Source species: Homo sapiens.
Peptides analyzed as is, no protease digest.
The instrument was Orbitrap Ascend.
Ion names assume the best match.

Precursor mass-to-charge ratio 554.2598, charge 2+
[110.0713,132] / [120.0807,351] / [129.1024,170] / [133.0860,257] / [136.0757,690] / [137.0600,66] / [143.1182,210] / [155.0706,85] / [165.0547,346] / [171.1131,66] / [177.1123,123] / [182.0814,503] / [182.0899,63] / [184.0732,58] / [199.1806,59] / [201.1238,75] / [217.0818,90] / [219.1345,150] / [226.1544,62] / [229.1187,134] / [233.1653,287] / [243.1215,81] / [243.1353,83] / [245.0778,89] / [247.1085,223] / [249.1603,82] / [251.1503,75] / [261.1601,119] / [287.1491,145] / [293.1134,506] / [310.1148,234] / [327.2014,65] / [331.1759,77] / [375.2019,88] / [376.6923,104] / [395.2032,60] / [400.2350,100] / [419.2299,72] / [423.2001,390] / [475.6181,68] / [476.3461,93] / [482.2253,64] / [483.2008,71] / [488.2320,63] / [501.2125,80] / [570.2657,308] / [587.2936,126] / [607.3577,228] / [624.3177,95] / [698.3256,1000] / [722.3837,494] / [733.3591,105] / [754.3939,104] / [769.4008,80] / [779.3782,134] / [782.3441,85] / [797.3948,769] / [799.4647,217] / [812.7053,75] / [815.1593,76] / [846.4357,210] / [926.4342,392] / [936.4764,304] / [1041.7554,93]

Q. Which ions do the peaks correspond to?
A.
182.0814 y1
310.1148 b3
423.2001 b4
570.2657 b5
698.3256 b6
797.3948 b7
926.4342 b8
293.1134 y2-H2O
488.2320 y8-NH3++
779.3782 b7-H2O
395.2032 a4
769.4008 a7
201.1238 internal VE-CO
229.1187 internal VE
233.1653 internal LF-CO
251.1503 internal HL
261.1601 internal LF
375.2019 internal FQV
110.0713 Imm-H
120.0807 Imm-F
136.0757 Imm-Y

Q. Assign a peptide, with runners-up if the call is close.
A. DGHLFQVEY, probability 99%

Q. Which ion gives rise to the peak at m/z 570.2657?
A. mz=570.2657; ion=b5; description=the first 5 residues (DGHLF), charge 1+

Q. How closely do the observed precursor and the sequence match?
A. The calculated m/z is 554.2589, so the error is +1.6 ppm.

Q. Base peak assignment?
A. The ion b6 accounts for m/z 698.3256: the first 6 residues (DGHLFQ), charge 1+.